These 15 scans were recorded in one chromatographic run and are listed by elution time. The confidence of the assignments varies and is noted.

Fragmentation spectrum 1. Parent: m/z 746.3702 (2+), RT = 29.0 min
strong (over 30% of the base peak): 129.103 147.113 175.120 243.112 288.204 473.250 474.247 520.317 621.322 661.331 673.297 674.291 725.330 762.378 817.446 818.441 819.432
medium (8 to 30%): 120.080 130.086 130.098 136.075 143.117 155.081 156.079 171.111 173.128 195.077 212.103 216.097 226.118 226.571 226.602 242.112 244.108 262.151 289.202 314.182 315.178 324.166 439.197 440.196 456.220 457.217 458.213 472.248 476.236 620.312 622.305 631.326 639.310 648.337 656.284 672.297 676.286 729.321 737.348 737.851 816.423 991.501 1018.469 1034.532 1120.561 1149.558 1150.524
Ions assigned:
mz,ion
147.113,y1 +K
725.330,y6
212.103,b2 +NP
129.103,y1-H2O
130.086,y1-NH3
661.331,y6-CH4SO
195.077,b2-NH3
737.348,parent-H2O++
737.851,parent-NH3++
136.075,Y immonium
Match: NPTNVQLPGM[+15.9949]YNK 0.30 or another sequence or form 0.70

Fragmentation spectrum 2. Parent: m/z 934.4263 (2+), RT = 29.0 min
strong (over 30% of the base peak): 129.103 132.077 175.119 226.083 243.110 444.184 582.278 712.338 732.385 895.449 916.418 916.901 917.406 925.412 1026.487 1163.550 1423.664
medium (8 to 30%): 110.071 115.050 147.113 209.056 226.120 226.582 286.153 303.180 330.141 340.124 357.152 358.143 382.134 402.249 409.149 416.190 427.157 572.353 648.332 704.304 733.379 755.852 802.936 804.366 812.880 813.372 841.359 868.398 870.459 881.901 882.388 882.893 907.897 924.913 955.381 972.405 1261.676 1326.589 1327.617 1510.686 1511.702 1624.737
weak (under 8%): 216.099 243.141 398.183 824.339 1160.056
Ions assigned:
mz,ion
175.119,y1 +R
303.180,y2 +Q
402.249,y3 +V
572.353,y5 +GI
732.385,y6 +C[+57.0215]
895.449,y7 +Y
1026.487,y8 +M
1163.550,y9 +H
582.278,y9++
1423.664,y11 +PY
712.338,y11++
1510.686,y12 +S
755.852,y12++
1624.737,y13 +N
812.880,y13++
243.110,b2 +NQ
357.152,b3 +N
444.184,b4 +S
704.304,b6 +PY
841.359,b7 +H
972.405,b8 +M
286.153,y2-NH3
804.366,y13-NH3++
868.398,y14-NH3++
226.083,b2-NH3
340.124,b3-NH3
427.157,b4-NH3
824.339,b7-NH3
955.381,b8-NH3
416.190,a4
813.372,a7
924.913,parent-H2O++
925.412,parent-NH3++
330.141,internal QNS
398.183,internal PYH
110.071,H immonium
1511.702,y12 13C
Match: NQNSPYHMYC[+57.0215]GIVQR as its M+1 isotope 0.99
Elemental formula: C79H119N25O24S2 | Calculated mass: 1865.8301 Da | Matched intensity: 72% | Bond coverage: 11 of 14 | Residues the ladder does not order: N1-Q2, P5-Y6, G11-I12

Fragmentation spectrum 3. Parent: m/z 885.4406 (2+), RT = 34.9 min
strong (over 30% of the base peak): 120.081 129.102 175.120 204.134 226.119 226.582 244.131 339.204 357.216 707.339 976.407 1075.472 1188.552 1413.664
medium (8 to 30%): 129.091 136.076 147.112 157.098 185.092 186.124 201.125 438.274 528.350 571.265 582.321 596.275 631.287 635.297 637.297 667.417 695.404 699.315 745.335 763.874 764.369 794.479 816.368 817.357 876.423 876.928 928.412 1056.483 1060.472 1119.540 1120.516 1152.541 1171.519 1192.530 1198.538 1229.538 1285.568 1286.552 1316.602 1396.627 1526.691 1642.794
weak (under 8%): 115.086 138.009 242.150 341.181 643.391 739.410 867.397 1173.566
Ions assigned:
mz,ion
147.112,y1 +K
204.134,y2 +G
631.287,y6
745.335,y7 +N
816.368,y8 +A
976.407,y9 +C[+57.0215]
1075.472,y10 +V
1188.552,y11 +I
1316.602,y12 +Q
1413.664,y13 +P
707.339,y13++
763.874,y14++ +L
244.131,b2 +KD
357.216,b3 +L
582.321,b5 +PQ
695.404,b6 +I
794.479,b7 +V
1396.627,b12
129.102,y1-H2O
186.124,y2-H2O
1171.519,y11-NH3
226.119,b2-H2O
339.204,b3-H2O
667.417,a6
876.423,parent-H2O++
876.928,parent-NH3++
242.150,internal QI
438.274,internal PQIV
Match: KDLPQIVC[+57.0215]ANC[+57.0215]N[-17.0265]GLGK 0.65 or KDLPQIVC[+57.0215]AN[-17.0265]C[+57.0215]NGLGK 0.10 or another sequence or form 0.25
Localization is not certain.

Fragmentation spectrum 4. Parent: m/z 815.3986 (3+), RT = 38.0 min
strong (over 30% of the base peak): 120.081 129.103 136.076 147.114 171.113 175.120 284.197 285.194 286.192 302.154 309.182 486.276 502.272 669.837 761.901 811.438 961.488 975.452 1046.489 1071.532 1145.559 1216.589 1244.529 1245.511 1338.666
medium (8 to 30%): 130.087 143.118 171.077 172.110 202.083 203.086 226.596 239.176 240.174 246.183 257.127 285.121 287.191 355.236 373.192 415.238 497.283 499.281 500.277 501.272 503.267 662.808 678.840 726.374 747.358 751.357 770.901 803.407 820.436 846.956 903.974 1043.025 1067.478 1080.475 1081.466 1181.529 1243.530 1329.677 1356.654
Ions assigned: no ion series assigned
Match: no confident match

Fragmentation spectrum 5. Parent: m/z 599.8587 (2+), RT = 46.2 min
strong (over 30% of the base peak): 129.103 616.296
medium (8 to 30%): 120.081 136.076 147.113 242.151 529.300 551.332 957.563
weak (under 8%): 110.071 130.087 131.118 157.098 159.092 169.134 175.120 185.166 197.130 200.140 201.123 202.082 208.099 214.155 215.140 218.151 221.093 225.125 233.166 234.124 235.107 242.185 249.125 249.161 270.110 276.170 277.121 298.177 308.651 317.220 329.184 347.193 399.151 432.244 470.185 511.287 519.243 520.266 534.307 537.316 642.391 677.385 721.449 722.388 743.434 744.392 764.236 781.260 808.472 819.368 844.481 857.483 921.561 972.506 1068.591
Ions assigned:
mz,ion
147.113,y1 +K
317.220,y3 +GL
432.244,y4 +N[+0.9840]
529.300,y5 +P
642.391,y6 +L
743.434,y7 +T
844.481,y8 +T
957.563,y9 +I
242.151,b2 +LQ
129.103,y1-H2O
130.087,y1-NH3
242.185,y2-H2O
1068.591,y10-NH3
534.307,y10-H2O++
225.125,b2-NH3
214.155,a2
270.110,internal PN[+0.9840]G
Match: LQITTLPN[+0.9840]GLK 0.99
Elemental formula: C54H95N13O17 | Calculated mass: 1197.6969 Da | Matched intensity: 50% | Bond coverage: 8 of 10 | Residues the ladder does not order: L1-Q2, G9-L10

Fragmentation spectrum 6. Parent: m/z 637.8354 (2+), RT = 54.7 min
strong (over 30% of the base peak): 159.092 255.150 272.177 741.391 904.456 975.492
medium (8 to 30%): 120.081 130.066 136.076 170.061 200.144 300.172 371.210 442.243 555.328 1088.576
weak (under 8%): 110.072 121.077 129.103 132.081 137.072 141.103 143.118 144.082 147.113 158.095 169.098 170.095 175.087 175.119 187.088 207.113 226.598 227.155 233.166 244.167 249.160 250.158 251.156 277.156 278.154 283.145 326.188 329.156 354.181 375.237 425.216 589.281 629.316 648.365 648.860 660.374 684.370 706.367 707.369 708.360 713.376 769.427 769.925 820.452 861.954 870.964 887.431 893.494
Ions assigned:
mz,ion
175.119,y1 +R
329.156,y3 +N[-17.0265]G
442.243,y4 +I
555.328,y5 +I
684.370,y6 +E
741.391,y7 +G
904.456,y8 +Y
975.492,y9 +A
1088.576,y10 +L
300.172,b2 +WL
371.210,b3 +A
158.095,y1-NH3
425.216,y4-NH3
887.431,y8-NH3
272.177,a2
629.316,parent-NH3++
136.076,Y immonium
159.092,W immonium
Match: WLAYGEIIN[-17.0265]GR 0.70 or another sequence or form 0.30

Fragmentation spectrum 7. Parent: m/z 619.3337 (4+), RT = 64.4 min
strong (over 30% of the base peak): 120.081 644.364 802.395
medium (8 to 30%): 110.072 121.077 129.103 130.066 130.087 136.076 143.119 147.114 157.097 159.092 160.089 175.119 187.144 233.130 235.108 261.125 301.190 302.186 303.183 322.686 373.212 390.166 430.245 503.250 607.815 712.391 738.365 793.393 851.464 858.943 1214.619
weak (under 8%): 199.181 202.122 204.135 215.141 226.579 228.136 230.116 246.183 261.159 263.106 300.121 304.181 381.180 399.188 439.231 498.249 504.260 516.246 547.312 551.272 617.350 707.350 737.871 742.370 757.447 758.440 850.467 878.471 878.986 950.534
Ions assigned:
mz,ion
147.114,y1 +K
246.183,y2 +V
547.312,y5 +DSV
644.364,y6 +P
322.686,y6++
757.447,y7 +L
516.246,b5
551.272,b10++
1214.619,b11 +I
607.815,b11++
737.871,b13++ +PY
802.395,b14++ +E
858.943,b15++ +L
129.103,y1-H2O
130.087,y1-NH3
793.393,b14-H2O++
187.144,internal TL-CO
215.141,internal TL
233.130,internal PY-CO
235.108,internal FS
261.125,internal PY
261.159,internal LF
300.121,internal PDS
390.166,internal PYE
399.188,internal PDSV
439.231,internal STHI
503.250,internal IPYE
110.072,H immonium
120.081,F immonium
136.076,Y immonium
Match: DKGNTLFSTHIPYELLPDSVVK as its M+1 isotope 0.90
Elemental formula: C113H177N27O35 | Calculated mass: 2472.2900 Da | Matched intensity: 60% | Bond coverage: 10 of 21 | Residues the ladder does not order: D1-T5, L6-H10, P12-Y13, D18-V20

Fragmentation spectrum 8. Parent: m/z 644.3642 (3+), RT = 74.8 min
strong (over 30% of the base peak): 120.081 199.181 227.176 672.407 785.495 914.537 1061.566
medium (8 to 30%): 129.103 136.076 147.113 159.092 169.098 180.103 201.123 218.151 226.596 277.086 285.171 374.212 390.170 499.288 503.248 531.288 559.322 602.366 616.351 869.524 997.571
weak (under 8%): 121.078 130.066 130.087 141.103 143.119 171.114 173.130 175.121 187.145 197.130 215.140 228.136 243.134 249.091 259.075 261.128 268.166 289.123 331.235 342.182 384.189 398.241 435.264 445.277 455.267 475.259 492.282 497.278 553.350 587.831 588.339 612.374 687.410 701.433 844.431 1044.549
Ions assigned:
mz,ion
175.121,y1 +R
602.366,y6
701.433,y7 +V
869.524,y9 +PA
435.264,y9++
243.134,b2 +LE
1061.566,b10
215.140,a2
136.076,Y immonium
Match: LEVTLGEYGVPAVVAAVSR as its M+1 isotope 0.45 or another sequence or form 0.55

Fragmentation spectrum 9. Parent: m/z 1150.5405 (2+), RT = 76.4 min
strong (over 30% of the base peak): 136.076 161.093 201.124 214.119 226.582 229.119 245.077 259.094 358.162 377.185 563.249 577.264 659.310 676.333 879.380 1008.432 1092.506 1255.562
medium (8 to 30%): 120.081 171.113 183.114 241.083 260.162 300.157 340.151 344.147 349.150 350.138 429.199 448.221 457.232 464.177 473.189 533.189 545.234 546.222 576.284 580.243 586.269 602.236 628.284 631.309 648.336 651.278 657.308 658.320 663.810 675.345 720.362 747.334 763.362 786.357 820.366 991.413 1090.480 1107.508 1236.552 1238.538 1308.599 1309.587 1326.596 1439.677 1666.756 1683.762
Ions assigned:
mz,ion
161.093,y2 +AA
260.162,y3 +V
214.119,b2 +VN
377.185,b3 +Y
448.221,b4 +A
563.249,b5 +N[+0.9840]
676.333,b6 +I
763.362,b7 +S
1092.506,b10 +TNN
1255.562,b11 +Y
1326.596,b12 +A
1439.677,b13 +L
1683.762,b15 +DE
545.234,b5-H2O
546.222,b5-NH3
658.320,b6-H2O
659.310,b6-NH3
1238.538,b11-NH3
1308.599,b12-H2O
1309.587,b12-NH3
648.336,a6
300.157,internal AN[+0.9840]I
340.151,internal LDE-H2O
344.147,internal DEV
349.150,internal NYA
350.138,internal YAN[+0.9840]
358.162,internal LDE
429.199,internal ALDE
457.232,internal LDEV
464.177,internal NYAN[+0.9840]
473.189,internal DEVE
136.076,Y immonium
Match: VNYAN[+0.9840]ISTNNYALDEVEEVAA 0.98
Elemental formula: C99H150N24O39 | Calculated mass: 2299.0492 Da | Matched intensity: 55% | Bond coverage: 13 of 20 | Residues the ladder does not order: V1-N2, T8-N10, D14-E15, V16-E18

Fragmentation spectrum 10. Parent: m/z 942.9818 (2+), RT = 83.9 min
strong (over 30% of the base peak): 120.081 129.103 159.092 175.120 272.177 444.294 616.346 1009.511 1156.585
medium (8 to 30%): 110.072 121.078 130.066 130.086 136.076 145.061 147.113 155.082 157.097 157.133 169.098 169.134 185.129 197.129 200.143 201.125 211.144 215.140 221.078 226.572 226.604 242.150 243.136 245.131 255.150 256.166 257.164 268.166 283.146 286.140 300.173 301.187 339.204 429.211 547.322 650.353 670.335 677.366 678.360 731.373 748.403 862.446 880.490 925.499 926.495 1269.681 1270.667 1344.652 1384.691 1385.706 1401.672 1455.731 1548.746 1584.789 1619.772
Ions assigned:
mz,ion
175.120,y1 +R
677.366,y5
748.403,y6 +A
862.446,y7 +N
1009.511,y8 +F
1156.585,y9 +F
1269.681,y10 +L
1384.691,y11 +D
1455.731,y12 +A
1584.789,y13 +E
300.173,b2 +WL
429.211,b3 +E
731.373,y6-NH3
272.177,a2
120.081,F immonium
136.076,Y immonium
159.092,W immonium
1385.706,y11 13C
Match: WLEADLFFNAPYIER as its M+1 isotope 0.99
Elemental formula: C91H126N20O24 | Calculated mass: 1882.9254 Da | Matched intensity: 41% | Bond coverage: 10 of 14 | Residues the ladder does not order: W1-L2, P11-E14

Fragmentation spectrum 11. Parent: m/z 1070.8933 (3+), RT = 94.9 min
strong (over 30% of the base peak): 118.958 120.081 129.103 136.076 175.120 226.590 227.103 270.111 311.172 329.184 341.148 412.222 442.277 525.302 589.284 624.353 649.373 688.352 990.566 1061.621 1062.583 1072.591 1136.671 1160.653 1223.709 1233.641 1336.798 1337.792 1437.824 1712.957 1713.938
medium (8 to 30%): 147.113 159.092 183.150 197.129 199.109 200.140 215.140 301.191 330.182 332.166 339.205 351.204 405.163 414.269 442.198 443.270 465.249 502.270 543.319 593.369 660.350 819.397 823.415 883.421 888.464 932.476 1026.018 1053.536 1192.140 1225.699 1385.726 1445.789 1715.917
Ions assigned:
mz,ion
147.113,y1 +K
351.204,y3 +GF
465.249,y4 +N
649.373,y6 +AL
990.566,y9 +ELV
1160.653,y11 +VA
888.464,y17++
227.103,b2 +PE
341.148,b3 +N
442.198,b4 +T
819.397,b7 +TLY
932.476,b8 +I
1026.018,b18++
129.103,y1-H2O
199.109,a2
120.081,F immonium
136.076,Y immonium
Match: PENTTLYILDKFDGNSELVAELVALNGFK 0.90
Elemental formula: C146H228N34O47 | Calculated mass: 3209.6496 Da | Matched intensity: 25% | Bond coverage: 12 of 28 | Residues the ladder does not order: P1-E2, T5-Y7, L9-F12, D13-L18, V19-A20, E21-V23, A24-L25, G27-F28

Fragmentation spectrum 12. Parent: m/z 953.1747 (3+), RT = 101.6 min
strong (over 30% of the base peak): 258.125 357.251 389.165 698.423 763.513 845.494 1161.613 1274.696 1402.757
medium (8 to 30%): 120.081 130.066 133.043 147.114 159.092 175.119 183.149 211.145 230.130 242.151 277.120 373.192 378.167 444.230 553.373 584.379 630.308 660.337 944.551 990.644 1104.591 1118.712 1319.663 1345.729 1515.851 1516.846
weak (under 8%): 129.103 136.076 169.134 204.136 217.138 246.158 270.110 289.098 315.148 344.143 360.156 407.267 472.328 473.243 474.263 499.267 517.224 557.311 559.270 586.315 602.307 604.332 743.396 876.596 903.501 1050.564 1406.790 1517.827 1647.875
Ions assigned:
mz,ion
147.114,y1 +K
357.251,y3 +PL
553.373,y5 +PV
763.513,y7 +PL
876.596,y8 +L
990.644,y9 +N
1118.712,y11 +GA
1406.790,y13 +C[+57.0215]Q
277.120,b2 +FE
378.167,b3 +T
604.332,b5 +LL
129.103,y1-H2O
360.156,b3-H2O
473.243,b4-H2O
1319.663,b11-H2O
407.267,internal PLPV
120.081,F immonium
133.043,C(cam) immonium
159.092,W immonium
Match: FETLLFQWANSLC[+57.0215]QGANLPLPVPLK as its M+1 isotope 0.40 or FETLLFQWAN[+0.9840]SLC[+57.0215]QGANLPLPVPLK 0.35 or FETLLFQ[+0.9840]WANSLC[+57.0215]QGANLPLPVPLK 0.10
The 1 Da shift has two readings: isotope or deamidation.

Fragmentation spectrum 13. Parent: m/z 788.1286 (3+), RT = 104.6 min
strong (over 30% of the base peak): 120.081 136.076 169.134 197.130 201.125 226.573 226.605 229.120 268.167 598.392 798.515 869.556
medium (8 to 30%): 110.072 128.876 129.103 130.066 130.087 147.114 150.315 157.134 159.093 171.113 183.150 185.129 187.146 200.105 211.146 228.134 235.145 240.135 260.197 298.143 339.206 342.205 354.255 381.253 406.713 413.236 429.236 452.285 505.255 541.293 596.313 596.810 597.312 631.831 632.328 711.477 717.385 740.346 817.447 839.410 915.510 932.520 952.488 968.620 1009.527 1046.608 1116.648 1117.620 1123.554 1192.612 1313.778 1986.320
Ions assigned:
mz,ion
147.114,y1 +K
260.197,y2 +L
598.392,y5 +PIQ
711.477,y6 +I
798.515,y7 +S
869.556,y8 +A
968.620,y9 +V
740.346,b7
839.410,b8 +V
952.488,b9 +L
1009.527,b10 +G
129.103,y1-H2O
130.087,y1-NH3
1192.612,b12-NH3
339.206,internal PIQ
159.093,W immonium
Match: WGGDPNIVLGVTALVASIPIQLK as its M+1 isotope 0.99
Elemental formula: C110H181N27O30 | Calculated mass: 2360.3468 Da | Matched intensity: 28% | Bond coverage: 11 of 22 | Residues the ladder does not order: W1-I7, V11-L14, P19-Q21

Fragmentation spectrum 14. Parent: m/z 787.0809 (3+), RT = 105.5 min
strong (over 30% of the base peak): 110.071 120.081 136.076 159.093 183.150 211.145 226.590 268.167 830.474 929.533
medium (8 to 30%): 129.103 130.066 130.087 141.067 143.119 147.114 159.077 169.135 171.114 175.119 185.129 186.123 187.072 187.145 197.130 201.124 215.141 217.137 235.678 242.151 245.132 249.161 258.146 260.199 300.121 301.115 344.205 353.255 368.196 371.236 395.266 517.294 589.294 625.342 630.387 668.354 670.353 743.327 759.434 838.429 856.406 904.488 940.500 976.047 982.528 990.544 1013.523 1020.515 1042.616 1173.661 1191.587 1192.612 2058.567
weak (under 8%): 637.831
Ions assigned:
mz,ion
147.114,y1 +K
260.199,y2 +L
517.294,y4 +QE
630.387,y5 +L
759.434,y6 +E
830.474,y7 +A
929.533,y8 +V
1042.616,y9 +L
1173.661,y10 +M
187.072,b2 +GE
301.115,b3 +N
743.327,b7
856.406,b8 +L
129.103,y1-H2O
130.087,y1-NH3
371.236,y3-H2O
159.077,a2
344.205,internal VML
Match: GENVDDLLETVMLVAELQELK as its M+1 isotope 0.99
Elemental formula: C102H172N24O37S | Calculated mass: 2357.2036 Da | Matched intensity: 28% | Bond coverage: 13 of 20 | Residues the ladder does not order: G1-E2, V4-L7, E9-V11, Q18-E19

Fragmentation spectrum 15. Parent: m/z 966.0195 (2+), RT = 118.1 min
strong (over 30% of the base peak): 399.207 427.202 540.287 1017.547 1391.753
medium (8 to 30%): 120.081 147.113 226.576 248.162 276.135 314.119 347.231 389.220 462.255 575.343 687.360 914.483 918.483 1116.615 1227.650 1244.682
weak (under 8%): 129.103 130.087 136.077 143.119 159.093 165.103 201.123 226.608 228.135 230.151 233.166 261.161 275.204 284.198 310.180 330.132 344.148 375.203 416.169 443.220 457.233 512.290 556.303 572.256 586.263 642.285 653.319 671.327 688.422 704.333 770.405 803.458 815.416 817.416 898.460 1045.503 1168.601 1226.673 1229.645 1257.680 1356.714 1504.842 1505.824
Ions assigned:
mz,ion
147.113,y1 +K
248.162,y2 +T
347.231,y3 +V
462.255,y4 +D
575.343,y5 +L
688.422,y6 +I
803.458,y7 +D
918.483,y8 +D
1017.547,y9 +V
1116.615,y10 +V
1244.682,y11 +Q
1391.753,y12 +F
1504.842,y13 +L
314.119,b3 +C[+39.9949]IG
427.202,b4 +L
540.287,b5 +L
687.360,b6 +F
815.416,b7 +Q
914.483,b8 +V
129.103,y1-H2O
130.087,y1-NH3
230.151,y2-H2O
1226.673,y11-H2O
1227.650,y11-NH3
399.207,a4
512.290,a5
201.123,internal VT
228.135,internal QV
233.166,internal LF-CO
261.161,internal LF
276.135,internal FQ
284.198,internal IGL
330.132,internal VDD
344.148,internal DDI
375.203,internal FQV
389.220,internal LFQ
457.233,internal DDIL
120.081,F immonium
Match: C[+39.9949]IGLLFQVVDDILDVTK 0.70 or another sequence or form 0.30

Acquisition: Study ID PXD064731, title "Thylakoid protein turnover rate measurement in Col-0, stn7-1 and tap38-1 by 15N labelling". Organism: Arabidopsis thaliana. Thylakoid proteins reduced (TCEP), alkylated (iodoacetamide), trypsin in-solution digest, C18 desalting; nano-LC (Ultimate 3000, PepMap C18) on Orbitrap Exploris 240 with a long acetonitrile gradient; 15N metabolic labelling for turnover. Conditions of this sample: strain: Col-0; genotype: wild type; treatment: 15N metabolic labelling. Proteins were subjected to digestion with trypsin. Instrument used: Orbitrap Exploris 240. Fragmentation used: HCD.